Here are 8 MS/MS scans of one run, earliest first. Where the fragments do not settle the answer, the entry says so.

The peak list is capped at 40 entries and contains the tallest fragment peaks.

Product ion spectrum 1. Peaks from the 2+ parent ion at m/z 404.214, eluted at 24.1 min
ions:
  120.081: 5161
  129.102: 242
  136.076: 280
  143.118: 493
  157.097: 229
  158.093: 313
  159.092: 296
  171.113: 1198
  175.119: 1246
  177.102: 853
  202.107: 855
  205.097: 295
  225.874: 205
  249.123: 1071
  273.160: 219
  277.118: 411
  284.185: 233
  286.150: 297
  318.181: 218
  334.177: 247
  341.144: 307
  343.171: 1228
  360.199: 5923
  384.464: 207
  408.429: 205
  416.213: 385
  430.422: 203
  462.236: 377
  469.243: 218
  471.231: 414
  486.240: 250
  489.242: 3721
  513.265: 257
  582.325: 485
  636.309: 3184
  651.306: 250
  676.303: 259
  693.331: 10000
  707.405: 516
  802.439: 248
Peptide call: IGFEGGAR at M+1 [confident]
Peak labels: imm(F) at 120.081; a2 at 143.118; y1-NH3 at 158.093; b2 at 171.113; y1 at 175.119; internal GF-CO at 177.102; internal GF at 205.097; internal FE-CO at 249.123; internal FE at 277.118; y3-NH3 at 286.150; b3 at 318.181; y4-NH3 at 343.171; y4 at 360.199; y5-H2O at 471.231; y5 at 489.242; y6 at 636.309; y7-NH3 at 676.303; y7 at 693.331

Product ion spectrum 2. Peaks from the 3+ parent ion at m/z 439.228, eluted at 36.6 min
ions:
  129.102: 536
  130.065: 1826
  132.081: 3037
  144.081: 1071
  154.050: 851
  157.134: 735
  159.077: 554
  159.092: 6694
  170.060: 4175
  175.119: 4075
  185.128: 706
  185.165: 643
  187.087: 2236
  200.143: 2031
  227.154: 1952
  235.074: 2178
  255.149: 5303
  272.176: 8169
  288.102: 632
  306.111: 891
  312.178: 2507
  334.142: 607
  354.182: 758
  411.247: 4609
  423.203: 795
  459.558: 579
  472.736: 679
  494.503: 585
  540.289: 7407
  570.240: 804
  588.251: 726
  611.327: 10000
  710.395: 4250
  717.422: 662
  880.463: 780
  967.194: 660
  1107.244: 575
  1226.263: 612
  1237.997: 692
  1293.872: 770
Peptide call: WIASM[+15.9949]VAEVHR at M+1 [confident]
Peak labels: internal IA-CO at 157.134; internal AS at 159.077; imm(W) at 159.092; y1 at 175.119; internal IA at 185.128; internal SM[+15.9949] at 235.074; a2 at 272.176; internal ASM[+15.9949]-H2O at 288.102; internal ASM[+15.9949] at 306.111; y2 at 312.178; internal SM[+15.9949]V at 334.142; y3 at 411.247; y8++ at 472.736; y4 at 540.289; y5 at 611.327; y6 at 710.395; y8-CH4SO at 880.463

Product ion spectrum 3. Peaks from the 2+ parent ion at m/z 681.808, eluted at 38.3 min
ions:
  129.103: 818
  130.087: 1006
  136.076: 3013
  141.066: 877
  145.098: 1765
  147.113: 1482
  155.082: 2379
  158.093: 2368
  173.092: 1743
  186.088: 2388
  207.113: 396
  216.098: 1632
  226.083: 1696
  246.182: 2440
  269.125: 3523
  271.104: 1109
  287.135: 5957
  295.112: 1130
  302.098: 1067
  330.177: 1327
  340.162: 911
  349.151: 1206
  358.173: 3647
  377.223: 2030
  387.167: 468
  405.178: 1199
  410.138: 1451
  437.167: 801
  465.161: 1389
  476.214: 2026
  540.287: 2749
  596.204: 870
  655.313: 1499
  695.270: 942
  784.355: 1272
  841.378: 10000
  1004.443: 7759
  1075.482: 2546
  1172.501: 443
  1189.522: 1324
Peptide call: ATNAYGEDYMVK at M+1 [confident]
Peak labels: y1-H2O at 129.103; y1-NH3 at 130.087; imm(Y) at 136.076; a2 at 145.098; y1 at 147.113; b2-H2O at 155.082; internal NA-CO at 158.093; b2 at 173.092; internal NA at 186.088; internal TN at 216.098; y2 at 246.182; b3-H2O at 269.125; b3 at 287.135; internal YM at 295.112; internal GED at 302.098; a4 at 330.177; b4-H2O at 340.162; internal NAY at 349.151; b4 at 358.173; y3 at 377.223; internal DYM at 410.138; internal YGED at 465.161; y4 at 540.287; y5 at 655.313; y6 at 784.355; y7 at 841.378; y8 at 1004.443; y9 at 1075.482; y10-NH3 at 1172.501; y10 at 1189.522

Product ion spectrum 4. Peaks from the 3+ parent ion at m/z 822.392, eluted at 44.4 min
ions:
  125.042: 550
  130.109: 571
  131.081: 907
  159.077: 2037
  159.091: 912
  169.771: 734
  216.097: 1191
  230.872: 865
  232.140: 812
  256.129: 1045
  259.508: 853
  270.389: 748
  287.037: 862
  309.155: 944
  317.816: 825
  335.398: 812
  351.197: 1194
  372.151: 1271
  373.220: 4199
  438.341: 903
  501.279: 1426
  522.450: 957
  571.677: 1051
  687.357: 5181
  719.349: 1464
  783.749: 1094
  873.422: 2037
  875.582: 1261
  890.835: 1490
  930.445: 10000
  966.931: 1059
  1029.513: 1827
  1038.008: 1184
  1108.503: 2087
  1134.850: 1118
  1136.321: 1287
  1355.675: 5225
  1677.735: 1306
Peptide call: SAGSSPGEAHQVPASAVGADWQPTR at M+2 [fairly confident]
Peak labels: a2 at 131.081; b2 at 159.077; imm(W) at 159.091; b3 at 216.097; internal PAS at 256.129; b5-H2O at 372.151; y3 at 373.220; y4 at 501.279; y5 at 687.357; y7 at 873.422; y8 at 930.445; y9 at 1029.513; b12 at 1108.503; y13 at 1355.675

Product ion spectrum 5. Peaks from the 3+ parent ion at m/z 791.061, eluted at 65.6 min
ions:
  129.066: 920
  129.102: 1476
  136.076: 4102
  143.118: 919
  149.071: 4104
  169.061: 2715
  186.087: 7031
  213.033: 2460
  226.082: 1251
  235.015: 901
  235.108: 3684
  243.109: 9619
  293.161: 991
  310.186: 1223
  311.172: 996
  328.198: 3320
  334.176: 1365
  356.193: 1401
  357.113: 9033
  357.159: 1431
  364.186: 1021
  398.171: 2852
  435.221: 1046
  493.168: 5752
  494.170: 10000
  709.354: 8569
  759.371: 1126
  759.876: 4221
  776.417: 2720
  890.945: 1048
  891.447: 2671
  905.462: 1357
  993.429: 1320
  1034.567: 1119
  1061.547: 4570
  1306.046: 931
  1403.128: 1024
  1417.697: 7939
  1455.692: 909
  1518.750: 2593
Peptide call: GQGIYAYVTPMQGVEGTDDLKK at M+1 [fairly confident]
Peak labels: y1-H2O at 129.102; imm(Y) at 136.076; b2-NH3 at 169.061; b2 at 186.087; b3-NH3 at 226.082; internal YA at 235.108; b3 at 243.109; a4 at 328.198; internal GIY at 334.176; b4 at 356.193; internal PMQ at 357.159; internal YVT at 364.186; internal YAY at 398.171; internal AYVT at 435.221; y13++ at 709.354; y14++ at 759.876; y7 at 776.417; y16++ at 890.945; y16++ isotope at 891.447; y8 at 905.462; y10 at 1061.547; y13 at 1417.697; y14 at 1518.750

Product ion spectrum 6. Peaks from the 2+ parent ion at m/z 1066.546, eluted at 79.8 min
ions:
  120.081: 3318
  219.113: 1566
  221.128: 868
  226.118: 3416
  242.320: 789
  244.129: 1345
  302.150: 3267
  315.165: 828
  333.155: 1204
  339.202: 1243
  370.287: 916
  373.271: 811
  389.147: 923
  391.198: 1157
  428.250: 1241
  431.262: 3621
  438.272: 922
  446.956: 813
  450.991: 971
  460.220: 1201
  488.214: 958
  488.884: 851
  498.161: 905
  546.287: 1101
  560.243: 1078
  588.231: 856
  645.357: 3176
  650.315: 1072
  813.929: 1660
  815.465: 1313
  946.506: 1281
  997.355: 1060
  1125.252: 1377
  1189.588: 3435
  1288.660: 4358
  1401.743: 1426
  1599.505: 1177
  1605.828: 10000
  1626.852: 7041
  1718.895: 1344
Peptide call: ATFANPQLVNEMAVVDGQVK at M+1 [fairly confident]
Peak labels: imm(F) at 120.081; internal FA at 219.113; internal PQ at 226.118; b3-H2O at 302.150; internal FAN at 333.155; internal PQL at 339.202; b4 at 391.198; y4 at 431.262; internal PQLV at 438.272; b5-NH3 at 488.214; y5 at 546.287; y6 at 645.357; y15++ at 813.929; y8 at 815.465; y9 at 946.506; y11 at 1189.588; y12 at 1288.660; y13 at 1401.743; y15 at 1626.852

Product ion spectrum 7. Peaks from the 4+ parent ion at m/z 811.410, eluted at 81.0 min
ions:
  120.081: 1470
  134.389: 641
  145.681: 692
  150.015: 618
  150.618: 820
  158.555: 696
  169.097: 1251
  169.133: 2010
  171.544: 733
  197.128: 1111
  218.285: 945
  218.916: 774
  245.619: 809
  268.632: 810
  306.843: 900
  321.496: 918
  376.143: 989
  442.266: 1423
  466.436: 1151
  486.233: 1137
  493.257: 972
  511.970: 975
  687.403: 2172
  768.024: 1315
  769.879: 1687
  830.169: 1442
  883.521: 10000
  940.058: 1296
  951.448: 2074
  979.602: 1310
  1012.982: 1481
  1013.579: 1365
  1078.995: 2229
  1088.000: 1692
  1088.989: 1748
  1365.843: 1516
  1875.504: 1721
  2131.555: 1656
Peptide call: VMVM[+15.9949]SHLGRPEEGVFSEADSLAPVAADLAVK at M+1 [doubtful]; alternatively VM[+15.9949]VMSHLGRPEEGVFSEADSLAPVAADLAVK at M+1 [doubtful]
Too few site-determining ions to place the modification firmly.
Peak labels (top candidate): imm(F) at 120.081; internal AP at 169.097; internal PV-CO at 169.133; internal PV at 197.128; y9++ at 442.266; y7 at 687.403; b14++ at 769.879; y9 at 883.521; b17++ at 951.448; b20-H2O++ at 1078.995; b20++ at 1088.000

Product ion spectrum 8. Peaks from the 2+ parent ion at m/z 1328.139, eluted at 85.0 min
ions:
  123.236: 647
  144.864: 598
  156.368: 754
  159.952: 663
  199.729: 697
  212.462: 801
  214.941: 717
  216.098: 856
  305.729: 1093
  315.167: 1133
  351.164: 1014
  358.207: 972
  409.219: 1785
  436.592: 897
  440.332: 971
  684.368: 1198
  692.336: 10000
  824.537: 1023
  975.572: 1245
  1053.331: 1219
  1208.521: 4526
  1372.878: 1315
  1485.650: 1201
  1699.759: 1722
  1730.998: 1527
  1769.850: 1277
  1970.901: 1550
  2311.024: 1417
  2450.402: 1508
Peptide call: SGAVAQGLSAINTYIGSEQDPADYAR at M+1 [fairly confident]
Peak labels: b3 at 216.098; b4 at 315.167; y3 at 409.219; b8 at 684.368; y6 at 692.336; y11 at 1208.521; y15 at 1699.759; y18 at 1970.901

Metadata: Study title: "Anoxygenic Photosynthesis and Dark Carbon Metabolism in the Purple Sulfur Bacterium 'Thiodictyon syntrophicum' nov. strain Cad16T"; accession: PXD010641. Source organism: Candidatus Thiodictyon syntrophicum str. Cad16. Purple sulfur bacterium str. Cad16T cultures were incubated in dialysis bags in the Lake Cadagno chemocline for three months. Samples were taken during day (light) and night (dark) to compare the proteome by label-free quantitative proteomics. Recorded for this sample: strain: Cad16T; genome: GCA_002813775.1; material: cells from in situ dialysis bag culture; medium: autotrophic Pfennig's medium II; setting: Lake Cadagno chemocline, in situ. The peptides come from proteins digested with trypsin. Fragment spectra were generated by HCD and measured on Q Exactive.